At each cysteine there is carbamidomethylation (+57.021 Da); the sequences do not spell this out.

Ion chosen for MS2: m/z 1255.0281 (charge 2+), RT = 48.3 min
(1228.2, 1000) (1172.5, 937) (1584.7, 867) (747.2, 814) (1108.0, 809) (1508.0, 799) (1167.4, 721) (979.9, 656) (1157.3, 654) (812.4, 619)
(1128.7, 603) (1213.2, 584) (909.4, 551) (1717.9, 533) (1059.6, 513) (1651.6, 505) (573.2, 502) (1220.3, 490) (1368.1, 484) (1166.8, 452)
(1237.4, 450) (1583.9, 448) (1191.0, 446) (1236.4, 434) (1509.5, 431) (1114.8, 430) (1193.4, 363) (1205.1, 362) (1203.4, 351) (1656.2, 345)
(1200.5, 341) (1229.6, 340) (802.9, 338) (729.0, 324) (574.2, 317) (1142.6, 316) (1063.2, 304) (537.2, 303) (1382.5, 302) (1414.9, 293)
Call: MYQGAGADMPGGMDEDAPAASGGAGPK - low, 60%; something unlisted - low, 40%
Ions assigned:
  573.2 y7
  812.4 y10
  979.9 y22²⁺
  1108.0 y25²⁺
  1382.5 b14
  1584.7 y18

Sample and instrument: Protease: trypsin. The spectra were recorded with CID fragmentation. The fragment scans are low resolution (about ±0.5 m/z).